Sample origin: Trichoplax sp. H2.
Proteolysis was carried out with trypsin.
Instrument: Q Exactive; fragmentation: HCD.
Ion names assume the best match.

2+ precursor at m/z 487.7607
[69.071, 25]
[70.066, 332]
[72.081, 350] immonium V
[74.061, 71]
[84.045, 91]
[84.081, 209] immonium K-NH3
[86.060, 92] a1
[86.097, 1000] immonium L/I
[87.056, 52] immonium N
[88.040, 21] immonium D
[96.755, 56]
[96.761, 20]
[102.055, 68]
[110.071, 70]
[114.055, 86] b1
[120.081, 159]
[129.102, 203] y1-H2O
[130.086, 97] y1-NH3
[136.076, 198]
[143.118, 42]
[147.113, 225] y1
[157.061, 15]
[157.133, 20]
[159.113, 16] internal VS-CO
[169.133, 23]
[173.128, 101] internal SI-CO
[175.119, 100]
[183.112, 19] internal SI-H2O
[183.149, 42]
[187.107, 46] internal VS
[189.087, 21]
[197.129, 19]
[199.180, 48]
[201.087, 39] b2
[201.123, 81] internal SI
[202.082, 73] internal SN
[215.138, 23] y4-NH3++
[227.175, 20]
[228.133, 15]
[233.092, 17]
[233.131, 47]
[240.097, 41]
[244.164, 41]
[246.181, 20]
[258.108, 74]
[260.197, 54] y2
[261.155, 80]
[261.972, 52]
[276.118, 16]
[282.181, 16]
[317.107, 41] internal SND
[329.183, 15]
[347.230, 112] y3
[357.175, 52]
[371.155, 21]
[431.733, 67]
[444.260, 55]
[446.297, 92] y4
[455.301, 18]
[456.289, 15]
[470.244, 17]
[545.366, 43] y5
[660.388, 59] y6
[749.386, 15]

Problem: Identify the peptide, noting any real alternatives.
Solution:
  [Acetyl]-ASNDVVSIK | confident